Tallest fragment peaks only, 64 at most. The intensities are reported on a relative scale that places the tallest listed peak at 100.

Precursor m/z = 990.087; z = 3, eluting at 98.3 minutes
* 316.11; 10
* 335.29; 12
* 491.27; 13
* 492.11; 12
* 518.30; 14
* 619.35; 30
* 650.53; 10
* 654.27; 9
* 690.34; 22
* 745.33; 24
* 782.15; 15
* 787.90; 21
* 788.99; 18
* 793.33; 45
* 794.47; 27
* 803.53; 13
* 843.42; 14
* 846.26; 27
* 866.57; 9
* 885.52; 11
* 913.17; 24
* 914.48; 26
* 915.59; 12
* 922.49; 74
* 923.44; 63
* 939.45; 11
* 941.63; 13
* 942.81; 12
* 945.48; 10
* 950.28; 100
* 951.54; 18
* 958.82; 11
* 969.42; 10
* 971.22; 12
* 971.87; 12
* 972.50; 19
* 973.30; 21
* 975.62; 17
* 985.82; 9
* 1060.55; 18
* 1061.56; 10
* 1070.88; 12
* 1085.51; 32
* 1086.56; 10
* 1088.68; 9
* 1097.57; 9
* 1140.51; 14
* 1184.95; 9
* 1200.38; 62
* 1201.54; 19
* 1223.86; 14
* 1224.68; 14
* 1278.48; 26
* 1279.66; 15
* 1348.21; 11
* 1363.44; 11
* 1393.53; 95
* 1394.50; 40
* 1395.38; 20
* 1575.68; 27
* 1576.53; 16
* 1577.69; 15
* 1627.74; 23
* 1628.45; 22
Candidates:
- AVYFPHQASNYDPDYDYECATQDGAK | good
Mods: none | Taxon: Escherichia coli | Observed mass: 2967.239 Da | Order not shown by the fragments: A1-Q7, S9-Y11, P13-D14, Q22-K26
Annotated peaks: 316.11 (b3-H2O), 518.30 (y5), 619.35 (y6), 690.34 (y7), 793.33 (y8), 794.47 (y8+i), 803.53 (b14²⁺), 843.42 (b7), 846.26 (y15²⁺), 914.48 (b8), 915.59 (b8+i), 922.49 (y9), 1085.51 (y10), 1086.56 (y10+i), 1088.68 (b18²⁺), 1097.57 (b10-H2O), 1200.38 (y11), 1201.54 (y11+i), 1278.48 (b11), 1279.66 (b11+i), 1363.44 (y12), 1393.53 (b12), 1394.50 (b12+i), 1575.68 (y14), 1576.53 (y14+i)

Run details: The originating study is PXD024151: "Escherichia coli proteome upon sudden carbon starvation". Species: Escherichia coli. Conditions of this sample: material: cells. Protease used: trypsin. Measured on LTQ Orbitrap Elite (CID). Fragments were measured at unit resolution, so match them within 0.5 m/z.